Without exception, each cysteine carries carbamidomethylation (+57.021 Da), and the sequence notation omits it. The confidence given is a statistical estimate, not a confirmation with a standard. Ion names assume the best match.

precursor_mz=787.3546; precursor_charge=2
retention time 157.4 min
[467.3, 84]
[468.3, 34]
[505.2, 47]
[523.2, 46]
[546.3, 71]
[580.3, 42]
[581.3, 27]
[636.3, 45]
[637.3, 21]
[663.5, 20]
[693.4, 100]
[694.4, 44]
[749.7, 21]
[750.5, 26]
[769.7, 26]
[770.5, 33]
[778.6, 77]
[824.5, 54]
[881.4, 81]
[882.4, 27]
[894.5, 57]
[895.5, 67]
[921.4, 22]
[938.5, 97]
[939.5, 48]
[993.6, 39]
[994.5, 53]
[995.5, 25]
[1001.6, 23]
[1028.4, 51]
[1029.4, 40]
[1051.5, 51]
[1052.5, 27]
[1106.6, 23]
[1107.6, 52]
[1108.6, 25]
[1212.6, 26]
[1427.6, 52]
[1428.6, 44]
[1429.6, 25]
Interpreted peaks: [(546.3, "y5"), (693.4, "y6"), (824.5, "y7"), (938.5, "y8"), (1051.5, "y9"), (523.2, "b4"), (636.3, "b5"), (750.5, "b6"), (881.4, "b7"), (1028.4, "b8"), (1427.6, "b12"), (921.4, "y8-NH3"), (505.2, "b4-H2O"), (778.6, "precursor-H2O^2+"), (637.3, "b5 13C"), (694.4, "y6 13C"), (882.4, "b7 13C"), (939.5, "y8 13C"), (1029.4, "b8 13C"), (1052.5, "y9 13C"), (1428.6, "b12 13C")]
Possible identities:
  (+42.01)-MDSFLNMFGNEVK (confidence 0.99)
Molecular formula: C69H104N16O22S2
Calculated monoisotopic mass: 1572.6953 Da
Mass error: -0.4 ppm
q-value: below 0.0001
Order not fixed by the main ion series: M1-F4, G9-V12

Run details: Taxonomy: Magallana gigas. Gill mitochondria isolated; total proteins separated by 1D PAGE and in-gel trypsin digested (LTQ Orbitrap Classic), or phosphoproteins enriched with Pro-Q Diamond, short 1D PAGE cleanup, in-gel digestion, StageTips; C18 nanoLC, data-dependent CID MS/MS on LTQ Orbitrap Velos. The sample: material: gill mitochondria; extract: phosphoprotein-enriched mitochondrial proteins. Proteins were digested with trypsin. Fragmentation = CID. Expect fragment mass errors of up to 0.5 m/z.